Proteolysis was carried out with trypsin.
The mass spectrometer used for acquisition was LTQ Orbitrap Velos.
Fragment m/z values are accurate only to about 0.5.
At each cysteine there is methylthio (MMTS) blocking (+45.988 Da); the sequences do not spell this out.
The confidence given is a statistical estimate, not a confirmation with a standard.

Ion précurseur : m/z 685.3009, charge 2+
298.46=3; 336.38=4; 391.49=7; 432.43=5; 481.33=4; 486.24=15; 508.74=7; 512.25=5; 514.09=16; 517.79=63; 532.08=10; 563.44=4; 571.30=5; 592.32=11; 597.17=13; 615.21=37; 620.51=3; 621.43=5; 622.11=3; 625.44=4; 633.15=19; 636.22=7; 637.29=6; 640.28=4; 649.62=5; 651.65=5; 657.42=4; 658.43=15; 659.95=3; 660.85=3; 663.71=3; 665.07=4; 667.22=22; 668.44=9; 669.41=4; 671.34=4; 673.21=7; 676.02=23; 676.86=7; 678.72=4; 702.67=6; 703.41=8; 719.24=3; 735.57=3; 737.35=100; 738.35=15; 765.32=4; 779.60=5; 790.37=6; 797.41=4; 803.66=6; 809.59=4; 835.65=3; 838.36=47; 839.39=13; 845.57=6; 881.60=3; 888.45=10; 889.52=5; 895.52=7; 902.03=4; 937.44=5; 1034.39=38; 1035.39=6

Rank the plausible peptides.
EGCPVTPGASFMK
Chance of being right: 0.99

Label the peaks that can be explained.
y4 at 512.25; y6 at 640.28; y7 at 737.35; y8 at 838.36; y9 at 937.44; y10 at 1034.39; y10 2+ at 517.79; y11 2+ at 592.32; b5 at 532.08; b6 at 633.15; y7-H2O at 719.24; b5-H2O at 514.09; b6-H2O at 615.21; parent-H2O 2+ at 676.02; y7 isotope at 738.35; y8 isotope at 839.39; y10 isotope at 1035.39